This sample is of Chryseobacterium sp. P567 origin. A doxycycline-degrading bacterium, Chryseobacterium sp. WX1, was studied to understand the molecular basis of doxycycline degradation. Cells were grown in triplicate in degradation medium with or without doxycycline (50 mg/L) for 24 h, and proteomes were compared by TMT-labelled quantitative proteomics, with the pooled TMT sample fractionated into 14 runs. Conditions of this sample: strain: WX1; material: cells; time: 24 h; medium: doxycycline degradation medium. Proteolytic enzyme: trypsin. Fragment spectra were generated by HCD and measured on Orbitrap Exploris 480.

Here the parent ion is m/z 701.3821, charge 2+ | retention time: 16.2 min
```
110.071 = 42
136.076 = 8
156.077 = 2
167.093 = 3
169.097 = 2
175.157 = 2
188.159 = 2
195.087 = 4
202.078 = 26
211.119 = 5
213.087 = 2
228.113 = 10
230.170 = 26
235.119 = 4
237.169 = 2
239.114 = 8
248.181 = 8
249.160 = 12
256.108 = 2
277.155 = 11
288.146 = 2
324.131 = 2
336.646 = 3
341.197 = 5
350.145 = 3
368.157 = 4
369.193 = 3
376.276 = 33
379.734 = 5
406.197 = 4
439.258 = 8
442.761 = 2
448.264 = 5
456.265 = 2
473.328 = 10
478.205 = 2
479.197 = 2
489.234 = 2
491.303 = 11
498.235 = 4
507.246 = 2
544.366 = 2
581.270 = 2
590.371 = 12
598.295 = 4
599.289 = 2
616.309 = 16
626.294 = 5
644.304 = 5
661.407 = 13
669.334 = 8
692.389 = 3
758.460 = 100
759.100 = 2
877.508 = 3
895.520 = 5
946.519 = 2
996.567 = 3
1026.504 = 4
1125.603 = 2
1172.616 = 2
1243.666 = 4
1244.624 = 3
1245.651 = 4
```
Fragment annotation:
758.460	y5
110.071	imm. H
376.276	y1
230.170	tag ion
616.309	a5
661.407	y4
249.160	a2
590.371	y3
277.155	b2
491.303	y2
439.258	y6-H2O²⁺
136.076	imm. Y
239.114	int(TH)
626.294	b5-H2O
379.734	y5²⁺
644.304	b5
211.119	int(TH-CO)
448.264	y6²⁺
895.520	y6
235.119	int(HP)
406.197	b3
368.157	int(ETH)
996.567	y7
350.145	int(ETH-H2O)
877.508	y6-H2O
169.097	int(PA)
507.246	b4
489.234	b4-H2O
1125.603	y8
Sequences that fit:
- YLETHPAVDK(tmt) (confidence 0.99)
Molecular formula: C61[13C]4H101N14[15N]O19
Theoretical neutral mass: 1400.7503 Da
Bonds covered: 8 of 9
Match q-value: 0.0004
Precursor neutral mass: 1400.750 Da